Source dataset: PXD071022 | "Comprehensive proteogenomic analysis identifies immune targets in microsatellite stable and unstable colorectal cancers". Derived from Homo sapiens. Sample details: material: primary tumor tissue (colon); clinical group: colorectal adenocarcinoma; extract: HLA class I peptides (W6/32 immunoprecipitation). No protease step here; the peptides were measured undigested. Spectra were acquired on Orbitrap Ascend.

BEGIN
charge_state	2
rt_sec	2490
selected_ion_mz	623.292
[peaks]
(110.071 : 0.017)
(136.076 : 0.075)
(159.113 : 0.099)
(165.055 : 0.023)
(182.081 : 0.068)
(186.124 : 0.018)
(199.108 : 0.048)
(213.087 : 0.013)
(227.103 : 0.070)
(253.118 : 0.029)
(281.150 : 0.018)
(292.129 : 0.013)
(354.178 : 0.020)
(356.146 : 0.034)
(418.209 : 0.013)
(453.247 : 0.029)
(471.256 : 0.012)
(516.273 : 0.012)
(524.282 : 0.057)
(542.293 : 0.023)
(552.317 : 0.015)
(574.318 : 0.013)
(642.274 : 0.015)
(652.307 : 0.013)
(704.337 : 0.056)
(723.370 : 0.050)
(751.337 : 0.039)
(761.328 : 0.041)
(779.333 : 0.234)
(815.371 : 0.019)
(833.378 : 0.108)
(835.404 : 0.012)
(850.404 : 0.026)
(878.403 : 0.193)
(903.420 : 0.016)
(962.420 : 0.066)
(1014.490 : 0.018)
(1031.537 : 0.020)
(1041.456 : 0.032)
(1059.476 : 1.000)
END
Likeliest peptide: SVPEEGGATHVY [0.99]
Modifications: none
Formula: C54H80N14O20
Monoisotopic mass: 1244.5673 Da
Bond coverage: 7 of 11
Protein match: A-kinase-interacting protein 1 (AKIP1, Q9NQ31)
Matched peaks: 110.071 (immonium H) | 136.076 (immonium Y) | 159.113 (a2) | 182.081 (y1) | 199.108 (int. PE-CO) | 227.103 (int. PE) | 281.150 (y2) | 356.146 (int. PEE) | 418.209 (y3) | 704.337 (y7) | 815.371 (y8-H2O) | 833.378 (y8) | 962.420 (y9) | 1041.456 (y10-H2O) | 1059.476 (y10)